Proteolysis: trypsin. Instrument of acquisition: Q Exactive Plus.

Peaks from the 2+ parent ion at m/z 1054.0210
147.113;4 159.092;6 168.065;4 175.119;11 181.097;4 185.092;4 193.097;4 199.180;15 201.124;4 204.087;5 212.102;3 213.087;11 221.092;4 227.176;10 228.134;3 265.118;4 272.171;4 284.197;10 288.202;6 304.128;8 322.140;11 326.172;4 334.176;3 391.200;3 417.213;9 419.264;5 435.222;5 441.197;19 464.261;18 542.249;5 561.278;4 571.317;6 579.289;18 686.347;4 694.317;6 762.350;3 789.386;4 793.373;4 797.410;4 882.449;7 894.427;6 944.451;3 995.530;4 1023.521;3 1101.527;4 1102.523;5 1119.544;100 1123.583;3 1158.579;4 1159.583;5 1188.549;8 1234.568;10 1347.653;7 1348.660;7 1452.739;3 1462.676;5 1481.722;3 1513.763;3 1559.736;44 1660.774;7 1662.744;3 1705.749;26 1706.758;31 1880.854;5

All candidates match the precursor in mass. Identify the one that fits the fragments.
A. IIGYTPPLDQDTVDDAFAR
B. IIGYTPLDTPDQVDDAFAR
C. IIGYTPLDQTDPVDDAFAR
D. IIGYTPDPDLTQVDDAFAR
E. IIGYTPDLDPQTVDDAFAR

It's E: IIGYTPDLDPQTVDDAFAR. How many b and y ions does each candidate match? 12 for A, 12 for B, 12 for C, 12 for D and 15 for E.

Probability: 0.99
What each peak is:
175.119	y1
185.092	int. PD-CO
193.097	int. GY-CO
199.180	a2
201.124	int. TV
213.087	int. PD
221.092	int. GY
227.176	b2
265.118	int. YT
284.197	b3
304.128	int. GYT-H2O
322.140	int. GYT
326.172	int. PDL
334.176	int. IGY
435.222	int. IGYT
441.197	int. PDLD
464.261	y4
561.278	y5-H2O
579.289	y5
694.317	y6
793.373	y7
894.427	y8
1101.527	y10-H2O
1102.523	y10-NH3
1119.544	y10
1234.568	y11
1347.653	y12
1348.660	y12 M+1
1462.676	y13
1559.736	y14
1660.774	y15
1880.854	y17